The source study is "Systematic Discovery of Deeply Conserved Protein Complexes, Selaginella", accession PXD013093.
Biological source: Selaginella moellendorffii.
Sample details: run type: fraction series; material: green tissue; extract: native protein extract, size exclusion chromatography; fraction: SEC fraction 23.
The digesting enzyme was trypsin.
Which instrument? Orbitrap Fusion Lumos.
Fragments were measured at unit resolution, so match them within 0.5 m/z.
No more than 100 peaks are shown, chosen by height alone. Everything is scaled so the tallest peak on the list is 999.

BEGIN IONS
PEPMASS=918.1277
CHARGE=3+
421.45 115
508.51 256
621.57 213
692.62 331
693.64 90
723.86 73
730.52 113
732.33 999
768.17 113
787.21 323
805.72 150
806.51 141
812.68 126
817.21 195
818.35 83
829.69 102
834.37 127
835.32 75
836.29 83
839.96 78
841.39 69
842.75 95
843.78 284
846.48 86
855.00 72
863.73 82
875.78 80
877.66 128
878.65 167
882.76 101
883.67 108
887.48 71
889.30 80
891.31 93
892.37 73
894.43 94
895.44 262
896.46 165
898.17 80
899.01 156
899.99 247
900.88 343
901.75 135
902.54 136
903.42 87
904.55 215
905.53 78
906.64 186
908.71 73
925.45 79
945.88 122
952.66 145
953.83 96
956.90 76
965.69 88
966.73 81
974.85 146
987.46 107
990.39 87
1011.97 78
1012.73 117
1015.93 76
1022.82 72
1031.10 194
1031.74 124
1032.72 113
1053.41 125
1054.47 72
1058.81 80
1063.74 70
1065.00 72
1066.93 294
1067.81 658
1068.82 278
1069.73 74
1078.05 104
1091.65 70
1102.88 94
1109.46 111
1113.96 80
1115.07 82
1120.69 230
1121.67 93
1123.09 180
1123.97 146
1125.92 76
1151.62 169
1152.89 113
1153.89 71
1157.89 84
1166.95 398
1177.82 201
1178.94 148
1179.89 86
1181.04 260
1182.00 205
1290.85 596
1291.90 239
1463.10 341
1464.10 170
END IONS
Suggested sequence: KDEEDIM(+15.99)GWGLPNAIDFIALSFVR (99%)
PTMs: oxidation on M7; Monoisotopic mass: 2751.3578 Da; Precursor error: +1.3 ppm; Backbone bonds with an ion: 12 of 23; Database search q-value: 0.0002
Annotation: y13++ (732.33) | y9+ (1067.81) | b11+ (1290.85) | b21++ (1166.95) | b16++ (900.88) | y13+ (1463.10) | y6+ (692.62) | b14++ (787.21) | b19++ (1066.93) | b15++ (843.78) | y4+ (508.51) | b11+ isotope (1291.90) | b9+ (1120.69) | y5+ (621.57) | y15++ (817.21) | b18++ (1031.10) | a8+ (906.64) | y13+ isotope (1464.10) | y7+ (805.72) | b17++ (974.85) | y8+ (952.66) | b7+ (877.66) | y3+ (421.45) | b6+ (730.52) | y8+ isotope (953.83) | b9+ isotope (1121.67) | y6+ isotope (693.64) | b17-H2O++ (965.69) | b21-H2O++ (1157.89)